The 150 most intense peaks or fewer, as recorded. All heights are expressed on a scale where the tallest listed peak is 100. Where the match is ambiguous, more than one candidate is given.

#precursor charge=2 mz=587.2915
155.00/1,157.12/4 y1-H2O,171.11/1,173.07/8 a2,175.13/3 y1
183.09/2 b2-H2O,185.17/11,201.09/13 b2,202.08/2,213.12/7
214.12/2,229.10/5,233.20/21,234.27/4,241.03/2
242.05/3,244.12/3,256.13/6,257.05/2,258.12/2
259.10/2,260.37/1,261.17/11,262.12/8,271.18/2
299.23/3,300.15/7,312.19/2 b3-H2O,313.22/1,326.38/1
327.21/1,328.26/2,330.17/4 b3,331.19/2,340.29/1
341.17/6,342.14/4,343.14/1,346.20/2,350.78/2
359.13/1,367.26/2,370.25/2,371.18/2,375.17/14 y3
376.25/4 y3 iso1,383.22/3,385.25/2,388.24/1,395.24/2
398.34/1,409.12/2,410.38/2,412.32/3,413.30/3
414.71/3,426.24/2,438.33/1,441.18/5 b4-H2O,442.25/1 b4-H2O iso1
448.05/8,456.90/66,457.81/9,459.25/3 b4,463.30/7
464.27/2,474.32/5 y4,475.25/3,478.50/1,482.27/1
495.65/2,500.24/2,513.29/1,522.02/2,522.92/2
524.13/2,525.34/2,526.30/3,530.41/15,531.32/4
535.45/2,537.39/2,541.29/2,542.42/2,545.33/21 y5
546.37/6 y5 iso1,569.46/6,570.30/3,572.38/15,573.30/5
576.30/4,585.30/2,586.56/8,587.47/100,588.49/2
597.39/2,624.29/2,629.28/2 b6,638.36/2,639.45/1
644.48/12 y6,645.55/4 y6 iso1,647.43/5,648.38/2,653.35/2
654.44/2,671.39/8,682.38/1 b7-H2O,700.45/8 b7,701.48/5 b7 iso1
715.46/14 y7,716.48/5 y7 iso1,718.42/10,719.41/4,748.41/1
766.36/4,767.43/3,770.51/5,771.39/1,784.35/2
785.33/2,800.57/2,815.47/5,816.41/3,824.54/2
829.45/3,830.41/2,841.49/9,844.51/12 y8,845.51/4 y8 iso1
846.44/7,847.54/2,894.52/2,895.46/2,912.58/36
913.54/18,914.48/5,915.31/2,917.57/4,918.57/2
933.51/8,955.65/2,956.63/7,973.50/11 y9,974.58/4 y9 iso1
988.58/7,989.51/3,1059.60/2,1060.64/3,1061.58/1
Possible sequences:
* AEEEAVAVAER (prob. 0.99)
Modifications: none
Theoretical neutral mass: 1172.5673 Da
Error: +1.0 ppm
Backbone bonds with an ion: 8 of 10
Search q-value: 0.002
Observed mass: 1172.568 Da

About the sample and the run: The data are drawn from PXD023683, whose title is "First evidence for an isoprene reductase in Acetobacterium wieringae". Sample conditions: organism: enrichment culture (Acetobacterium wieringae and Comamonas sp.); material: cells; medium: H2/bicarbonate minimal medium; treatment: no isoprene; time: 10 days. Proteolytic enzyme: trypsin. Fragmentation was carried out by HCD, with Orbitrap Fusion Lumos as the instrument. The fragment scans are low resolution (about ±0.5 m/z).